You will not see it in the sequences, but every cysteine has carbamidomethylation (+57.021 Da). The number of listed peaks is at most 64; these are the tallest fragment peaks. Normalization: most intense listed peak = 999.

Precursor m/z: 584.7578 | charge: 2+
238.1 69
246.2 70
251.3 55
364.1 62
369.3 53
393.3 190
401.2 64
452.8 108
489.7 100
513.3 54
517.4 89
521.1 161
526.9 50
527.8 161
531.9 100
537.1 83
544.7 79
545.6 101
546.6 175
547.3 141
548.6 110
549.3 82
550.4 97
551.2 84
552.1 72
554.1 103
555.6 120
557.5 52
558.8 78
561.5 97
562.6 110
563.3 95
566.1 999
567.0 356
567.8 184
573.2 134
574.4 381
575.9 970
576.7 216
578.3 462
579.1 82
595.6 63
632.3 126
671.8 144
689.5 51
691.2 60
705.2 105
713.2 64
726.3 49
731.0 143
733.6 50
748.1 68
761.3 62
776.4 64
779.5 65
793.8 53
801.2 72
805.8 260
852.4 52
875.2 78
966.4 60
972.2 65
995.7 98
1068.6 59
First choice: DTM(+15.99)NINAM(+15.99)AR (prob. 0.99)
Modifications: oxidation on M3 and oxidation on M8
Formula: C44H77N15O18S2
Theoretical neutral mass: 1167.5012 Da
Mass error: -0.2 ppm
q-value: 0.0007
Residues whose order the peaks leave open: D1-M3, N4-I5, A9-R10
Peak labels: 246.2: y2, 364.1: b3, 393.3: y3, 573.2: b5-H2O, 574.4: b5-NH3, 575.9: p-H2O^2, 578.3: y5, 579.1: y5+i, 705.2: b6, 776.4: b7, 966.4: a9

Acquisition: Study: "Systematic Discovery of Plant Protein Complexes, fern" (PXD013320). Origin (species): Ceratopteris richardii. Conditions of this sample: run type: fraction series; material: frond extract; extract: native extract, size exclusion chromatography. The protein sample was treated with trypsin for digestion. Data were collected on Orbitrap Fusion. Fragment tolerance: 0.5 m/z.